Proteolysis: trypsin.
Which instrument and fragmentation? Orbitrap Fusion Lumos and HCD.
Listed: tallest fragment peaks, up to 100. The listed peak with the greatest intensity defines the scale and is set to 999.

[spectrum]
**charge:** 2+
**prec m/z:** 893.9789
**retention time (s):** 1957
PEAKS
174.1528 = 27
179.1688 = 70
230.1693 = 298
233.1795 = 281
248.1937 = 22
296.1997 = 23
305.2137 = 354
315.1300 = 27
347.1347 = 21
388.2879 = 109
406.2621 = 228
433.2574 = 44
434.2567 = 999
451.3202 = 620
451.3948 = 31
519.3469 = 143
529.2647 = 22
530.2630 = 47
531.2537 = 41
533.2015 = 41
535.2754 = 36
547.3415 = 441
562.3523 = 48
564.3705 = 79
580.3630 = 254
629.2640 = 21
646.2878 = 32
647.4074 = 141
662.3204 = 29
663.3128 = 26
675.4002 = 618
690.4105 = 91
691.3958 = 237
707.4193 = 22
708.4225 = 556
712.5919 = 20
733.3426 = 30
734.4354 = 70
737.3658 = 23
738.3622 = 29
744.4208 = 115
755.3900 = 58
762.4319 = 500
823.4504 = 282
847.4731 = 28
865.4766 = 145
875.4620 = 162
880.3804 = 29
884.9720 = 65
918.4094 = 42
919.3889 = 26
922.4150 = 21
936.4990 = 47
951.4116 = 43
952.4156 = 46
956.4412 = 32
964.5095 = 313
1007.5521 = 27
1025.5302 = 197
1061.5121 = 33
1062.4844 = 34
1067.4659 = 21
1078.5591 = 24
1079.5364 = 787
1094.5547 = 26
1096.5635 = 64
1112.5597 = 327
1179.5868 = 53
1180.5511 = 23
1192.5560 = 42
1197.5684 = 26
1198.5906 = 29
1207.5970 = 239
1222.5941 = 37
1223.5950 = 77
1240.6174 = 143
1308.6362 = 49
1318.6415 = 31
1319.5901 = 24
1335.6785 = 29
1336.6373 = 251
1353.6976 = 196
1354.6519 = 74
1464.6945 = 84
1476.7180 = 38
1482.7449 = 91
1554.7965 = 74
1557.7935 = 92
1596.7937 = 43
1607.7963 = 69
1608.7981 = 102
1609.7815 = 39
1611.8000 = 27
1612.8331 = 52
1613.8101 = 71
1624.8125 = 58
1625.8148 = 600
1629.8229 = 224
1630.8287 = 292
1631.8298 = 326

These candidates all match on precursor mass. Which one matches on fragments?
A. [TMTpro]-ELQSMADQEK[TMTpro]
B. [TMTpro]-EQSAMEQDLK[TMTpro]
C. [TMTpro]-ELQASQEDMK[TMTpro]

Chosen: A ([TMTpro]-ELQSMADQEK[TMTpro]). Matched b and y ions per candidate: 16 for A, 4 for B and 8 for C.

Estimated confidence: almost certain, 99%
Fragment ions:
305.2137 → cleaved tag
315.1300 → int(ADQ)
406.2621 → a1
434.2567 → b1
451.3202 → y1
519.3469 → a2
547.3415 → b2
562.3523 → y2-H2O
580.3630 → y2
647.4074 → a3
675.4002 → b3
690.4105 → y3-H2O
691.3958 → y3-NH3
708.4225 → y3
734.4354 → a4
744.4208 → b4-H2O
762.4319 → b4
823.4504 → y4
875.4620 → b5-H2O
884.9720 → prec-H2O++
964.5095 → b6
1025.5302 → y6
1079.5364 → b7
1094.5547 → y7-H2O
1112.5597 → y7
1207.5970 → b8
1223.5950 → y8-NH3
1240.6174 → y8
1308.6362 → a9
1336.6373 → b9
1353.6976 → y9